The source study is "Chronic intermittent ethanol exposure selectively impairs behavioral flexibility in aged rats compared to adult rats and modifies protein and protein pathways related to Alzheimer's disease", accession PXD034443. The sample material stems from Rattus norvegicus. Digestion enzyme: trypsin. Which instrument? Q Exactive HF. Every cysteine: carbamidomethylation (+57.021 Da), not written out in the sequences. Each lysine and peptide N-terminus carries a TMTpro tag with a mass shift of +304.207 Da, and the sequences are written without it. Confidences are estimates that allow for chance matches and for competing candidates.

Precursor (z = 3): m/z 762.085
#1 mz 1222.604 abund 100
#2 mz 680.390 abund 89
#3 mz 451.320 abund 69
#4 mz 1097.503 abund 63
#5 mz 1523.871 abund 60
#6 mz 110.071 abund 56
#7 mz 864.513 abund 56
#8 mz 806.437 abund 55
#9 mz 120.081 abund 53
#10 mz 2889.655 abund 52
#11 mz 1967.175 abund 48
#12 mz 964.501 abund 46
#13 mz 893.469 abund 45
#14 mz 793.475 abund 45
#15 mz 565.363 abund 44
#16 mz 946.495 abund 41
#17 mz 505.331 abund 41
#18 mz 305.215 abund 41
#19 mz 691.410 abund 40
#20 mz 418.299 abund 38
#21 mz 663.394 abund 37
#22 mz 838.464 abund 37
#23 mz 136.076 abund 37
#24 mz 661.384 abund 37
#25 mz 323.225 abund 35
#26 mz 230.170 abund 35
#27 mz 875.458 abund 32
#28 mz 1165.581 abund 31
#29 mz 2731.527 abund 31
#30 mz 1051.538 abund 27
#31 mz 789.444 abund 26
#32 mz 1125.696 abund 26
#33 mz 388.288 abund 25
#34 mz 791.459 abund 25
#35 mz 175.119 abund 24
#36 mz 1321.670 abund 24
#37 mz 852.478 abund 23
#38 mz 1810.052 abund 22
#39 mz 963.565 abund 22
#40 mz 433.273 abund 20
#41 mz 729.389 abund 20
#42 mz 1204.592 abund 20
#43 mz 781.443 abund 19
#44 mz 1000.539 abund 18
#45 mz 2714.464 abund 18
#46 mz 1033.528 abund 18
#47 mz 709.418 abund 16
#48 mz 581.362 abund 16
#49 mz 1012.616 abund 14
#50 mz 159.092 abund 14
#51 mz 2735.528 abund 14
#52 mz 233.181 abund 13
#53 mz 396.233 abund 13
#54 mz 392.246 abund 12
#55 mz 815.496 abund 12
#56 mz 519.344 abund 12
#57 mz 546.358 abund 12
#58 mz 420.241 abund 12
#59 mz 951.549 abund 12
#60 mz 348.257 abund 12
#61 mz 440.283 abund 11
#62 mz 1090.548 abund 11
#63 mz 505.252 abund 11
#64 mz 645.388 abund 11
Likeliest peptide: SLWDSASGGGVVAIDNK - very strong
Elemental formula: C88[13C]14H164N22[15N]4O32
Bonds covered: 15 of 16
From protein: TSC22 domain family, member 2 (Tsc22d2, D3ZDW3)
Residues: 661-677
Organism: Rattus norvegicus
Order taken from the database: none
Annotation:
  159.092 W immonium
  305.215 cleaved tag
  392.246 b1
  451.320 y1
  505.331 b2
  565.363 y2
  680.390 y3
  691.410 b3
  793.475 y4
  806.437 b4
  864.513 y5
  875.458 b5-H2O
  893.469 b5
  946.495 b6-H2O
  964.501 b6
  1033.528 b7-H2O
  1051.538 b7
  1090.548 b8-H2O
  1165.581 b9
  1204.592 b10-H2O
  1222.604 b10
  1321.670 b11